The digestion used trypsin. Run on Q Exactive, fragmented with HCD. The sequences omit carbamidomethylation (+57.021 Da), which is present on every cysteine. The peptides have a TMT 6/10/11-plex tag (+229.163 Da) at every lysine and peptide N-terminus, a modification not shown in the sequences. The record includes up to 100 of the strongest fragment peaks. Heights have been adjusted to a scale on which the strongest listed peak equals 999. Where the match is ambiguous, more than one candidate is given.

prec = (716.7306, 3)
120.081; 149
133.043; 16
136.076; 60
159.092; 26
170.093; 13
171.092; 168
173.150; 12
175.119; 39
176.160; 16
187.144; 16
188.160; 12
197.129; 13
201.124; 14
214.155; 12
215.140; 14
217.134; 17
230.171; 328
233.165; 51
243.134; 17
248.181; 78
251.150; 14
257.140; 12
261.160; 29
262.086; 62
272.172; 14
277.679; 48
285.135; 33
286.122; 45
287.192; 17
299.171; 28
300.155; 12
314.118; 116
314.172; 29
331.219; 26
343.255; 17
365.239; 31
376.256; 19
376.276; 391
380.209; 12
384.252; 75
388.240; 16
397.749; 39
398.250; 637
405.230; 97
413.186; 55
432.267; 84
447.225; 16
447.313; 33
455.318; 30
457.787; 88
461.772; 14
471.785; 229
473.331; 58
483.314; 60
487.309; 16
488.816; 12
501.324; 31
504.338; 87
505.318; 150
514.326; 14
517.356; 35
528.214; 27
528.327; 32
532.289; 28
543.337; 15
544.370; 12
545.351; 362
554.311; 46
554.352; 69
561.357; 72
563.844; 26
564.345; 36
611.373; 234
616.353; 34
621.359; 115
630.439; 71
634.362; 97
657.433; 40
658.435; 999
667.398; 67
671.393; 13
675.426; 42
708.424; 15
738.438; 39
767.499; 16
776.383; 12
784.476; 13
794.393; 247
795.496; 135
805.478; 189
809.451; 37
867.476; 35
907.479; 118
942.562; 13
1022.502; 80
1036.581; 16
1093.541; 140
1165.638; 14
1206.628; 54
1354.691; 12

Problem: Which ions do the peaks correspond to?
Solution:
- y1 +K, 376.276
- y2 +E, 505.318
- y3 +E, 634.362
- y4 +C, 794.393
- y5 +I, 907.479
- y6 +D, 1022.502
- y7 +A, 1093.541
- y8 +I, 1206.628
- b1 +T, 331.219
- b2 +T, 432.267
- b3 +L, 545.351
- b4 +L, 658.435
- b5 +H, 795.496
- b5²⁺, 398.250
- b6 +F, 942.562
- b6²⁺, 471.785
- b7²⁺ +I, 528.327
- b8²⁺ +A, 563.844
- b9²⁺ +D, 621.359
- y2-H2O, 487.309
- y3-H2O, 616.353
- y4-H2O, 776.383
- a3, 517.356
- a4, 630.439
- a5, 767.499
- internal TL-CO, 187.144
- internal TL-H2O, 197.129
- internal TL, 215.140
- internal FI-CO, 233.165
- internal LH, 251.150
- internal HF-CO, 257.140
- internal FI, 261.160
- internal HF, 285.135
- internal IAD, 300.155
- internal FIAD, 447.225
- immonium F, 120.081
- immonium C(cam), 133.043
- whole tag, 230.171
- b8²⁺ iso1, 564.345

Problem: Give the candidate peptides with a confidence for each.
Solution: TTLLHFIADICEEK
Match confidence: 0.99

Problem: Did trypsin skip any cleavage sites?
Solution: Missed cleavages: none.